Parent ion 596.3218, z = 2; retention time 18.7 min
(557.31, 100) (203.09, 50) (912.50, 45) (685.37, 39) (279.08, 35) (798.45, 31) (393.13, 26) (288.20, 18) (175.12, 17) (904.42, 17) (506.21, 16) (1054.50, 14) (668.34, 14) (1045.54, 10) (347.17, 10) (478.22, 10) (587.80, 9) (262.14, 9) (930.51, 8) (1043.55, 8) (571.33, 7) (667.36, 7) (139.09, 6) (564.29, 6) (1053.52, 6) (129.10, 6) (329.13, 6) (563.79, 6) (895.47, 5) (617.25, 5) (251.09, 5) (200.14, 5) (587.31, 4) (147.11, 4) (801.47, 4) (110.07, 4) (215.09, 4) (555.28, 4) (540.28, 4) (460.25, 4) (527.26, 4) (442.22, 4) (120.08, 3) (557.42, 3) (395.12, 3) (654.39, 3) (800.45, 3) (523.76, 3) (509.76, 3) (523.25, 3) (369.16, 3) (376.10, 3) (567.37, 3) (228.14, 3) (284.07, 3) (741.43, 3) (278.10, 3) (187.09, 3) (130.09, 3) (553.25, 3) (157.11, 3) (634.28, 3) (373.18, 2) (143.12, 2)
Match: RLPTVSFEDK (0.90)
Elemental formula: C53H86N14O17
Monoisotopic mass: 1190.6295 Da
Matched intensity: 16%
Cleavages seen: 5 of 9
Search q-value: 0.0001
Protein's organism: Acididesulfobacillus acetoxydans
Observed mass: 1190.629 Da
Order taken from the database: R1-V5
Matched peaks: 120.08 [imm. F] | 129.10 [y1-H2O] | 130.09 [y1-NH3] | 147.11 [y1] | 262.14 [y2] | 373.18 [y3-H2O] | 509.76 [y9-NH3++] | 567.37 [b5] | 654.39 [b6] | 801.47 [b7] | 912.50 [b8-H2O] | 930.51 [b8] | 1045.54 [b9]

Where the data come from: The biological material was derived from Acididesulfobacillus acetoxydans. The sample: strain: DSM 29876; material: cells; medium: anoxic basal medium with glycerol and yeast extract; time: mid-exponential phase; treatment: sulfate as electron acceptor (20 mM sulfate). Proteins were proteolysed with trypsin. Tandem mass spectra were obtained on Orbitrap Exploris 480 by means of HCD fragmentation.